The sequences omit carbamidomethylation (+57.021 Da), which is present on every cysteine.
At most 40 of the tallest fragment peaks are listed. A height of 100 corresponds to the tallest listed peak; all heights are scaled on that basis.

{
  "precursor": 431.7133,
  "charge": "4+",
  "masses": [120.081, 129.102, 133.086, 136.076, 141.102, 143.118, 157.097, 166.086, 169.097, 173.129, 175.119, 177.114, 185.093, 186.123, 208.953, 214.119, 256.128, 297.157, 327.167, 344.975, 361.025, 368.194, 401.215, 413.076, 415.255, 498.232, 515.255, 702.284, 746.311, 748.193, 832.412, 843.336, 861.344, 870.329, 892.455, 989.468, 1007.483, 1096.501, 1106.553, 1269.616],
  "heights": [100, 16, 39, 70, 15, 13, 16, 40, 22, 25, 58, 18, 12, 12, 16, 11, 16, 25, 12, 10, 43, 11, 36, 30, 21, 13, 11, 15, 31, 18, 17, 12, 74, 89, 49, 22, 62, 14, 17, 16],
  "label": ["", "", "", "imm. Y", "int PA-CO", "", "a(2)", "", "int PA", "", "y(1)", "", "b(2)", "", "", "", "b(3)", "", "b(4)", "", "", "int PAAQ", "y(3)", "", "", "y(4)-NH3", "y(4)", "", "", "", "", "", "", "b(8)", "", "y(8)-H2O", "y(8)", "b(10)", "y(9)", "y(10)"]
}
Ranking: {"SPAAQYVDLLLNPER and a calcium ion in place of two protons (+37.947 Da), position not fixed by the fragments": "90%"}
Protein match: ERO1-like protein beta (Ero1b, Q8R2E9)

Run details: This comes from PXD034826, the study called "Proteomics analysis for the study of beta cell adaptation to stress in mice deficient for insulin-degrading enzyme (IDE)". Organism: Mus musculus. The protease here was trypsin. Instrument = timsTOF. Where isotope peaks gave a fragment's charge, it was converted to its singly charged m/z.